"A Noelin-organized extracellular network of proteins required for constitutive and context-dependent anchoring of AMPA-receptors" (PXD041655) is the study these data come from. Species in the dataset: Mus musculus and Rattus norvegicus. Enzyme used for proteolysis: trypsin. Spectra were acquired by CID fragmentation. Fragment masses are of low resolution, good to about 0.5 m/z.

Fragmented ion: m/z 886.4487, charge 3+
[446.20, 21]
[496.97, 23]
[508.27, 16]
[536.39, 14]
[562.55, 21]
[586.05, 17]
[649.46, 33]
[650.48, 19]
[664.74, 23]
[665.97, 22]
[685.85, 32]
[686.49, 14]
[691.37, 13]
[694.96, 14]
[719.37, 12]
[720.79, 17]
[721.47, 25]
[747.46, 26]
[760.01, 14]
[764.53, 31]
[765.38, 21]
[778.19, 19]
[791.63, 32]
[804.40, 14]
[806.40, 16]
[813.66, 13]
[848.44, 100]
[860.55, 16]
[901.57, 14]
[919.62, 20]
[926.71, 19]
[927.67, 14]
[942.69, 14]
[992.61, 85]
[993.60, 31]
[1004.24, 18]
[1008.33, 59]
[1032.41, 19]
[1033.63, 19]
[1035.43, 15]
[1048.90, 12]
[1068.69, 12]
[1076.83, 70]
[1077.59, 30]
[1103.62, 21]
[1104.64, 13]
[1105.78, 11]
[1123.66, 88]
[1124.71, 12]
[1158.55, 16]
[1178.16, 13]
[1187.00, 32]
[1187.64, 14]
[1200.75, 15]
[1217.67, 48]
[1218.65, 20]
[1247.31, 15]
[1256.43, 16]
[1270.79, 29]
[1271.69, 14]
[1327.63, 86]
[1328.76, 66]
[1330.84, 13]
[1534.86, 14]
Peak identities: 496.97 (y8(2+)), 536.39 (y4), 562.55 (y9(2+)), 649.46 (y5), 664.74 (y11(2+)), 747.46 (y6-NH3), 764.53 (y6), 778.19 (y13(2+)), 791.63 (y20(3+)), 806.40 (b7), 813.66 (y14(2+)), 848.44 (y22(3+)), 860.55 (y7-NH3), 901.57 (b8-H2O), 919.62 (b8), 926.71 (y16(2+)), 992.61 (y8), 993.60 (y8+i), 1008.33 (y17(2+)), 1076.83 (y18(2+)), 1103.62 (b10), 1104.64 (b10+i), 1123.66 (y9), 1124.71 (y9+i), 1187.00 (y20(2+)), 1217.67 (b11), 1218.65 (b11+i), 1247.31 (b22-H2O(2+)), 1256.43 (b22(2+)), 1270.79 (y10), 1327.63 (y11), 1328.76 (y11+i), 1330.84 (b12), 1534.86 (b14)
Proposed peptide: N(deam)GIGYHYILANLGFMDIDLNKFK (90%)
Modified residues: deamidation on N1
Formula: C124H185N29O34S
Monoisotopic mass: 2656.3359 Da
Mass error: -4.4 ppm
Matched intensity: 69%
Bond coverage: 17 of 22
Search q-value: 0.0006
Residues the ladder does not order: G2-I3, G4-Y5, D16-I17, N20-F22